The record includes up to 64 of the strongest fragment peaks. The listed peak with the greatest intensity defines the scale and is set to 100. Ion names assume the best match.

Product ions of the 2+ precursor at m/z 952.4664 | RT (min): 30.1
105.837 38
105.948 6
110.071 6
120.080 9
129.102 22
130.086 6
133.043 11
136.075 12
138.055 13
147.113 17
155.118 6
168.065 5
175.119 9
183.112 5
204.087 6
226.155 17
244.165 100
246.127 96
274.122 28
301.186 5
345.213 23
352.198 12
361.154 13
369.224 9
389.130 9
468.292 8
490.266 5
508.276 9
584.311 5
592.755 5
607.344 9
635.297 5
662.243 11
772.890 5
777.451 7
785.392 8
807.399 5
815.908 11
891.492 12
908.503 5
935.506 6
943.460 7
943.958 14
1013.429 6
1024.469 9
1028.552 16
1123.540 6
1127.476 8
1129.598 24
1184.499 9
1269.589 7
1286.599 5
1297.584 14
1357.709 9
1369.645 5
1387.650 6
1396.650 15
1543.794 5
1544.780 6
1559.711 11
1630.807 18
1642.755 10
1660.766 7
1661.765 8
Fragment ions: 147.113 is y1 +K, 244.165 is y2 +P, 345.213 is y3 +T, 508.276 is y4 +Y, 607.344 is y5 +V, 777.451 is y7 +GI, 891.492 is y8 +N, 1028.552 is y9 +H, 1129.598 is y10 +T, 1357.709 is y12 +DI, 1630.807 is y15 +SGE, 815.908 is y15²⁺, 274.122 is b2 +C[Carbamidomethyl]I, 361.154 is b3 +S, 662.243 is b6 +GED, 1013.429 is b9 +ITH, 1127.476 is b10 +N, 1184.499 is b11 +G, 592.755 is b11²⁺, 1297.584 is b12 +I, 1396.650 is b13 +V, 1559.711 is b14 +Y, 1660.766 is b15 +T, 129.102 is y1-H2O, 130.086 is y1-NH3, 226.155 is y2-H2O, 490.266 is y4-H2O, 807.399 is y15-NH3²⁺, 1642.755 is b15-H2O, 133.043 is a1, 246.127 is a2, 1269.589 is a12, 943.460 is precursor-H2O²⁺, 943.958 is precursor-NH3²⁺, 352.198 is int ITH, 389.130 is int SGED, 110.071 is H immonium, 136.075 is Y immonium, 1661.765 is b15 isotope
Matches:
1) C[Carbamidomethyl]ISGEDITHNGIVYTPK (0.99)
Mods: carbamidomethylation on C1
Elemental formula: C82H130N22O28S
Mass error: +1.9 ppm
Explained intensity: 76%
Backbone bonds with an ion: 14 of 16
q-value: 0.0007
Protein match: Pregnancy zone protein (Pzp, Q61838)
Taxon: Mus musculus
Measured neutral mass: 1902.918 Da
Termini: one end was not made by the enzyme

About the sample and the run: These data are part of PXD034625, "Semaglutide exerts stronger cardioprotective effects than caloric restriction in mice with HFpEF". Biological source: Mus musculus. Conditions of this sample: material: blood plasma. Proteins were subjected to digestion with trypsin. Fragmentation technique: HCD.